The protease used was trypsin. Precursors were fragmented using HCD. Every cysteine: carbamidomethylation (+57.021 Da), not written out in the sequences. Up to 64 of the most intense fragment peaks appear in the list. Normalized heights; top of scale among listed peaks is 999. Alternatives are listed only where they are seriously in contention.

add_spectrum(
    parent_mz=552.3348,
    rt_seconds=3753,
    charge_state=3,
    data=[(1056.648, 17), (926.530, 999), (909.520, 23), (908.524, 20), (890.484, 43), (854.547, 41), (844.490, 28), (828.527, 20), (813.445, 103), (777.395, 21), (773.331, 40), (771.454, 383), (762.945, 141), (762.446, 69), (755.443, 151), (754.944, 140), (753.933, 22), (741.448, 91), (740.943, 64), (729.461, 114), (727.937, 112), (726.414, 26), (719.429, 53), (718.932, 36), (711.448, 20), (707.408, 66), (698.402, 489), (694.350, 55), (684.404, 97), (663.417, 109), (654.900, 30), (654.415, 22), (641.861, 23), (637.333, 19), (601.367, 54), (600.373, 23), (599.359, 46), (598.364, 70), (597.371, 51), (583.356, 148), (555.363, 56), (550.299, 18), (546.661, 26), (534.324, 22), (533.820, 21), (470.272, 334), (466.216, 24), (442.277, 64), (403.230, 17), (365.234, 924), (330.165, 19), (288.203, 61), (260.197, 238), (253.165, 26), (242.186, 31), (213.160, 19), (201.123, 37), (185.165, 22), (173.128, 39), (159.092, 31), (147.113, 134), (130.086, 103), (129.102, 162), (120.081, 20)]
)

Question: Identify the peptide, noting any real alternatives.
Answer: LSELRVIDLRAELK 0.99

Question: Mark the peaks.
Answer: {"129.102": "y_1-H2O", "130.086": "y_1-NH3", "147.113": "y_1", "173.128": "a_2", "185.165": "internal-VI-CO", "201.123": "b_2", "213.160": "internal-VI", "242.186": "y_2-H2O", "260.197": "y_2", "330.165": "b_3", "365.234": "y_6++", "470.272": "internal-LRAE", "546.661": "precursor-NH3+++", "598.364": "b_10++", "654.415": "y_11-H2O++", "654.900": "y_11-NH3++", "663.417": "y_11++", "698.402": "b_12++", "711.448": "y_6-H2O", "718.932": "y_12-H2O++", "719.429": "y_12-NH3++", "727.937": "y_12++", "729.461": "y_6", "754.944": "b_13++", "755.443": "b_13++ iso1", "762.446": "y_13-H2O++", "762.945": "y_13-NH3++", "771.454": "y_13++", "844.490": "y_7", "908.524": "b_8-H2O", "909.520": "b_8-H2O iso1", "926.530": "b_8", "1056.648": "y_9"}

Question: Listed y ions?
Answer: y1, y2, y6, y7, y9, y11, y12 and y13.

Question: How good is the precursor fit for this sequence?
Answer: Against the calculated m/z of 552.3332, the error is +2.9 ppm.

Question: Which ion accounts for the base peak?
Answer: That peak, m/z 926.530, is b_8: the first 8 residues (LSELRVID), charge 1+.